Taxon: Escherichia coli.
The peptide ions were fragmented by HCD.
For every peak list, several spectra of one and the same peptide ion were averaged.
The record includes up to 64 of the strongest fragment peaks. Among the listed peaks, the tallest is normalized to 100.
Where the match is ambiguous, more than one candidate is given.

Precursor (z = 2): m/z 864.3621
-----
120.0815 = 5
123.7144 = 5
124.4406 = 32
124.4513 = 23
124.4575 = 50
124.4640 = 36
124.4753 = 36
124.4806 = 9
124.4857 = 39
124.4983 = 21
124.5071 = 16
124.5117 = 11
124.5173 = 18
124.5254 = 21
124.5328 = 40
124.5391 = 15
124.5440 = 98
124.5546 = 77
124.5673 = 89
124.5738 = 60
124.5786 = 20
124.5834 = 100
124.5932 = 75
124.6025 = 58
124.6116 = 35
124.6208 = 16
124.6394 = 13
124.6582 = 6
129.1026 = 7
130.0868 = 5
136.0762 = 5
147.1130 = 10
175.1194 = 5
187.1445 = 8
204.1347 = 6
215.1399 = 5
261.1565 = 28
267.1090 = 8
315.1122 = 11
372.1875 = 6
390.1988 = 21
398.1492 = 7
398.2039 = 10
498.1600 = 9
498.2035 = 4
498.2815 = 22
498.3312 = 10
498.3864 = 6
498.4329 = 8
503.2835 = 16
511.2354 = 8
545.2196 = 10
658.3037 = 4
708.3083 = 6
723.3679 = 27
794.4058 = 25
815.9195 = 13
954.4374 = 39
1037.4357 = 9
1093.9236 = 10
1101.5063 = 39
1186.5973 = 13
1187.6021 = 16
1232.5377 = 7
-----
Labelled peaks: 147.1130: y1, 204.1347: y2, 261.1565: y3, 390.1988: y4, 503.2835: y5, 723.3679: y7, 794.4058: y8, 954.4374: y9, 1101.5063: y10, 1232.5377: y11, 215.1399: b2, 129.1026: y1-H2O, 130.0868: y1-NH3, 372.1875: y4-H2O, 708.3083: y13-H3PO4^2, 398.2039: b4-H3PO4, 187.1445: a2, 120.0815: immonium F, 136.0762: immonium Y
Candidate sequences:
* ITS(ph)NMFC(cam)AGYLEGGK 0.80
* IT(ph)SNMFC(cam)AGYLEGGK 0.20